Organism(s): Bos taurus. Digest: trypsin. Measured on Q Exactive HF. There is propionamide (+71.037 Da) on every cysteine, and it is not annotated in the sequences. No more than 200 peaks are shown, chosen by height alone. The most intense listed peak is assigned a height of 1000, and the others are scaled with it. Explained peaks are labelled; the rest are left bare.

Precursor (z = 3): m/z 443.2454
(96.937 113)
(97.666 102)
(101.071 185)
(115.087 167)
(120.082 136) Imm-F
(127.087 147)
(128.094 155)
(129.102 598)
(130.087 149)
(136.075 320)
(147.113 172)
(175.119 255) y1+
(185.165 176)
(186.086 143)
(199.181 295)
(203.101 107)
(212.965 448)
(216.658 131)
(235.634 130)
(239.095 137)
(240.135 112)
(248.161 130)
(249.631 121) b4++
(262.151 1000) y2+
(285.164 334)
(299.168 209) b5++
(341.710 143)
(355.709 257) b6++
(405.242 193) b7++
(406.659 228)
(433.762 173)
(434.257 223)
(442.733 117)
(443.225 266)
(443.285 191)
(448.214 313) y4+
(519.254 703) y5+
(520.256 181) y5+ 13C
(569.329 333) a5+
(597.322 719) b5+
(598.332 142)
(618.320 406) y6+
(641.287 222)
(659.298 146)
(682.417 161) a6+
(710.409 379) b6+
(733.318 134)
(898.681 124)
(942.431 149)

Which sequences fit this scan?
FRHGVIVAADSR (0.99)

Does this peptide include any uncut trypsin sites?
The chain stayed uncut after R2, which makes 1.

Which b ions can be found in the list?
b4, b5, b6 and b7.

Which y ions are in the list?
y1, y2, y4, y5 and y6.